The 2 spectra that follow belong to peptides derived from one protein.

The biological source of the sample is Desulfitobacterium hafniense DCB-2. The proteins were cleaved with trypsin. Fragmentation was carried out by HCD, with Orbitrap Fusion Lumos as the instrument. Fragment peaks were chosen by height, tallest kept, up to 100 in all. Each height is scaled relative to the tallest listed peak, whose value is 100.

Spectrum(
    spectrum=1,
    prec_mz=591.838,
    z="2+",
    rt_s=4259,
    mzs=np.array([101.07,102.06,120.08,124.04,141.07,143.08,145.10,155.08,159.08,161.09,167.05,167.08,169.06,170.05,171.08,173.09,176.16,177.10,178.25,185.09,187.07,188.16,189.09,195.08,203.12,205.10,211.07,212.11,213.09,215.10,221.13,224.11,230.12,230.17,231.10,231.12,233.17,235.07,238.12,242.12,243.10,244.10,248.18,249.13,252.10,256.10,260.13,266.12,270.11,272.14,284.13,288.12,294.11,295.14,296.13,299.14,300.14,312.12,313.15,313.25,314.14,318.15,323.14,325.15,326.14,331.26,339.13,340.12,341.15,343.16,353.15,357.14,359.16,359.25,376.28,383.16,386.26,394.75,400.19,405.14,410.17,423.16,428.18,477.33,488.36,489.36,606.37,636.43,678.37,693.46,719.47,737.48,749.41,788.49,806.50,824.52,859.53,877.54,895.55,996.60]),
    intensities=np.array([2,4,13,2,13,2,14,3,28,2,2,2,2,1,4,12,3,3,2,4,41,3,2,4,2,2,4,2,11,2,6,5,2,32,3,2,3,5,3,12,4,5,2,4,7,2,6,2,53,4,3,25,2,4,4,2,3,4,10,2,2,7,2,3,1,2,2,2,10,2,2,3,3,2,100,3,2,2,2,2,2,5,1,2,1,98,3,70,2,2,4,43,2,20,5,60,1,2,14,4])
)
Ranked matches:
* GETASTFLK(tmt) (confidence 99%)
Peak annotations: 102.06 (Imm-E), 120.08 (Imm-F), 145.10 (internal TA-CO), 155.08 (internal TA-H2O), 159.08 (a2), 161.09 (internal ST-CO), 169.06 (b2-H2O), 171.08 (internal ST-H2O), 173.09 (internal TA), 187.07 (b2), 189.09 (internal ST), 213.09 (internal ET-H2O), 221.13 (internal TF-CO), 230.17 (whole tag), 231.10 (internal ET), 231.12 (internal TF-H2O), 249.13 (internal TF), 260.13 (a3), 270.11 (b3-H2O), 288.12 (b3), 341.15 (b4-H2O), 359.16 (b4), 359.25 (y1-NH3), 376.28 (y1), 428.18 (b5-H2O), 489.36 (y2), 636.43 (y3), 719.47 (y4-H2O), 737.48 (y4), 806.50 (y5-H2O), 824.52 (y5), 877.54 (y6-H2O), 895.55 (y6), 996.60 (y7)

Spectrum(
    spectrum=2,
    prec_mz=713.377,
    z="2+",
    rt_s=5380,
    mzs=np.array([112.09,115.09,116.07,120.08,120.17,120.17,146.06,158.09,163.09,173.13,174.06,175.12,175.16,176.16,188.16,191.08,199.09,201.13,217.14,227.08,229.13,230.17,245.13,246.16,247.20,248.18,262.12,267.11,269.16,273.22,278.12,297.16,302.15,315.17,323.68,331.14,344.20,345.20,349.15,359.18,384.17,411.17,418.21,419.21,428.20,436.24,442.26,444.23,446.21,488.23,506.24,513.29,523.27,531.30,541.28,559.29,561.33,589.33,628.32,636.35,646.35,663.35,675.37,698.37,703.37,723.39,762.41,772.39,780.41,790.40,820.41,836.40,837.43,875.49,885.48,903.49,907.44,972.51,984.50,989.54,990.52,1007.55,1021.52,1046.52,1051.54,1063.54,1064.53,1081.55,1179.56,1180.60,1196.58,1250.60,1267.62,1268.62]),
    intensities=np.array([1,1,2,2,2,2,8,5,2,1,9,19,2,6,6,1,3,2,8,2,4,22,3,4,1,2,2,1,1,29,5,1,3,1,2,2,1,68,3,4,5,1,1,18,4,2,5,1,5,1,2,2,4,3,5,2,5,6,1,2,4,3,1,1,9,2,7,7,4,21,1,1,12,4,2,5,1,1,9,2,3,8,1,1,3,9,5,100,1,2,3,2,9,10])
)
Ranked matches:
* (tmt)-DPFGGSISW(kyn)AR (confidence 90%)
Peak annotations: 112.09 (Imm-R-NH3), 120.08 (Imm-F), 158.09 (y1-NH3), 173.13 (internal SI-CO), 175.12 (y1), 201.13 (internal SI), 217.14 (internal PF-CO), 229.13 (y2-NH3), 230.17 (whole tag), 245.13 (internal PF), 246.16 (y2), 262.12 (internal W(kyn)A), 278.12 (internal SW(kyn)), 302.15 (internal PFG), 315.17 (internal GGSI), 331.14 (internal SW(kyn)A-H2O), 345.20 (b1), 349.15 (internal SW(kyn)A), 359.18 (internal PFGG), 419.21 (y3-NH3), 436.24 (y3), 442.26 (b2), 446.21 (internal PFGGS), 506.24 (y4-NH3), 523.27 (y4), 541.28 (y10^2+), 559.29 (internal PFGGSI), 561.33 (a3), 589.33 (b3), 636.35 (y5), 646.35 (b4), 675.37 (a5), 703.37 (b5), 723.39 (y6), 762.41 (a6), 772.39 (b6-H2O), 780.41 (y7), 790.40 (b6), 820.41 (y8-NH3), 837.43 (y8), 875.49 (a7), 885.48 (b7-H2O), 903.49 (b7), 972.51 (b8-H2O), 984.50 (y9), 990.52 (b8), 1063.54 (y10-H2O), 1064.53 (y10-NH3), 1081.55 (y10), 1180.60 (b9)

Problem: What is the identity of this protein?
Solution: 3-chloro-4-hydroxyphenylacetate reductive dehalogenase (cprA, P81594).

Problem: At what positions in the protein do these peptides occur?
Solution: DPFGGSISWAR (122-132), GETASTFLK (408-416).

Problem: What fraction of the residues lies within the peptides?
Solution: covered=20; length=445 residues; coverage=4%